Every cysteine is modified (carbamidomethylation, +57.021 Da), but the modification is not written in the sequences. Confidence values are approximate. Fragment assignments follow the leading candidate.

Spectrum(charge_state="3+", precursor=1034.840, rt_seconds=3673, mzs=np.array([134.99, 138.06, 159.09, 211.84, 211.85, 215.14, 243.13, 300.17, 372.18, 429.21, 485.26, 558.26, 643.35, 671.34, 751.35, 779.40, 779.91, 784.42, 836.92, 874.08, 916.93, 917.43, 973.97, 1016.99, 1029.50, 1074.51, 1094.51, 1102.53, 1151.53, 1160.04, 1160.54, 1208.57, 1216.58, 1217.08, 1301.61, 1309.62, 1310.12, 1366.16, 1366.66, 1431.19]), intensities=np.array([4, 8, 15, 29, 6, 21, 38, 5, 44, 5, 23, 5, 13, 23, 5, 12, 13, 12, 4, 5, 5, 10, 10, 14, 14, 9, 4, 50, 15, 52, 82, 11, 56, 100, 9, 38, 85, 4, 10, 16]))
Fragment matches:
* 159.09 = imm. W
* 215.14 = a2
* 243.13 = b2
* 300.17 = int LW
* 372.18 = b3
* 429.21 = int ELW
* 485.26 = b4
* 558.26 = int EELW
* 643.35 = a5
* 671.34 = b5
* 779.40 = y13++
* 779.91 = y13++ isotope
* 784.42 = b6
* 836.92 = y14++
* 916.93 = y15++
* 917.43 = y15++ isotope
* 1016.99 = y17++
* 1102.53 = y19++
* 1151.53 = y20-NH3++
* 1160.04 = y20++
* 1160.54 = y20++ isotope
* 1216.58 = y21++
* 1217.08 = y21++ isotope
* 1309.62 = y22++
* 1310.12 = y22++ isotope
* 1366.16 = y23++
* 1366.66 = y23++ isotope
Ranked matches:
* LEELWLDGNSLCDTFRDQSTYISAIR [fairly confident]
Monoisotopic mass: 3101.4764 Da
Matched intensity: 85%
Bond coverage: 10 of 25
Protein match: Nuclear RNA export factor 1 (NXF1, Q9UBU9)
Species: Homo sapiens
Stretches of unproven order: L1-E2, G8-N9, S10-L11, T14-R26

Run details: The sample was obtained from Homo sapiens. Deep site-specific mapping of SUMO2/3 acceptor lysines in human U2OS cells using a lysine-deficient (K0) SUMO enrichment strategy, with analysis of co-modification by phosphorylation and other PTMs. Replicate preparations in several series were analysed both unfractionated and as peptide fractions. Experimental condition: strain: U2OS; material: cells; method: Q Exactive HF; fraction: F5. The peptides come from proteins digested with trypsin. How were the ions fragmented? By HCD.